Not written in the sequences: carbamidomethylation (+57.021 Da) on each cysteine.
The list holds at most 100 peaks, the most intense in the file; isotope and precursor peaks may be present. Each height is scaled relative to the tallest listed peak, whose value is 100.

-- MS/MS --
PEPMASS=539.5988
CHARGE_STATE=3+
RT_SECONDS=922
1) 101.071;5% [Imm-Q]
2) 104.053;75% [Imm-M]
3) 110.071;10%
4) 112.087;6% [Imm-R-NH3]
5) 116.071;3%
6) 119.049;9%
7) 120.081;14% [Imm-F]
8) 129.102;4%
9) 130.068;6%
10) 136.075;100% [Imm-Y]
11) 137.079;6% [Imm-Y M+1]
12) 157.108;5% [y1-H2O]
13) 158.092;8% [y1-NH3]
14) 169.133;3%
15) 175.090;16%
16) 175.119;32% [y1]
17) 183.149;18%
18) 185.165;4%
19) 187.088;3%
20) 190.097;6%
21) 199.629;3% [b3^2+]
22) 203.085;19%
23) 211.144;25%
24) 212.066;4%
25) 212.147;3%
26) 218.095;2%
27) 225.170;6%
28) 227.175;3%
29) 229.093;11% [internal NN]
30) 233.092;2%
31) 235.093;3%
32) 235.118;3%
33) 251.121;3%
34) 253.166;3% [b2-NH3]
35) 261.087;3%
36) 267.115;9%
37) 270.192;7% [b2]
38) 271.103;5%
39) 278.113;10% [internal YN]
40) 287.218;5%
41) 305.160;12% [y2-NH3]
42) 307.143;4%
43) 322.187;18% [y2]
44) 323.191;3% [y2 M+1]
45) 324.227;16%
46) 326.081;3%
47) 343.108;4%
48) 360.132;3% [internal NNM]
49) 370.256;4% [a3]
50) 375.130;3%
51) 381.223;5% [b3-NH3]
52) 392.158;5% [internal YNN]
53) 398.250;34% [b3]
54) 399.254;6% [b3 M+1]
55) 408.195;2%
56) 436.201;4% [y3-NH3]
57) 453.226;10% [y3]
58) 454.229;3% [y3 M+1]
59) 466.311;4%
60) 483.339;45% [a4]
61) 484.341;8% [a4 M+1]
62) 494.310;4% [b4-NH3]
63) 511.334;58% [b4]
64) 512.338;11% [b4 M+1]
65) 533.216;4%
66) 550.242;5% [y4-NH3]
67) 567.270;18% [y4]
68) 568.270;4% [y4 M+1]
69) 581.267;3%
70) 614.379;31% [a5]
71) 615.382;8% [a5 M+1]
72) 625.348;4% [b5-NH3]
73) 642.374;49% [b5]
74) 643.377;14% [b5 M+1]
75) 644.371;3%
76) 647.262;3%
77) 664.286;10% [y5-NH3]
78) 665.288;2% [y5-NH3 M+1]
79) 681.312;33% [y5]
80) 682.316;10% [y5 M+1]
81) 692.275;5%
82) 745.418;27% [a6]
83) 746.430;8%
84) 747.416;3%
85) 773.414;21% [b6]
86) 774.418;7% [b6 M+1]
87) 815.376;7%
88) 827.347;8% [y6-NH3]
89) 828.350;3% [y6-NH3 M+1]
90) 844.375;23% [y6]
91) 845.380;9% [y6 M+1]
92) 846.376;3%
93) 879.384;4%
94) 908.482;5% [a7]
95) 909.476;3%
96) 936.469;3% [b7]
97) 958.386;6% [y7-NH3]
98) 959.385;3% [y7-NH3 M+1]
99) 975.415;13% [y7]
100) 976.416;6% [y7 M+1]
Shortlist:
* RLQLMMYNNMFR | 0.99
Modifications: none | Molecular formula: C70H113N21O17S3 | Calculated monoisotopic mass: 1615.7785 Da | Precursor error: -2.5 ppm | Share of listed intensity explained: 77% | Cleavages seen: 10 of 11 | Neutral mass: 1615.775 Da

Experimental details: Digest: trypsin. MS/MS acquired on Q Exactive.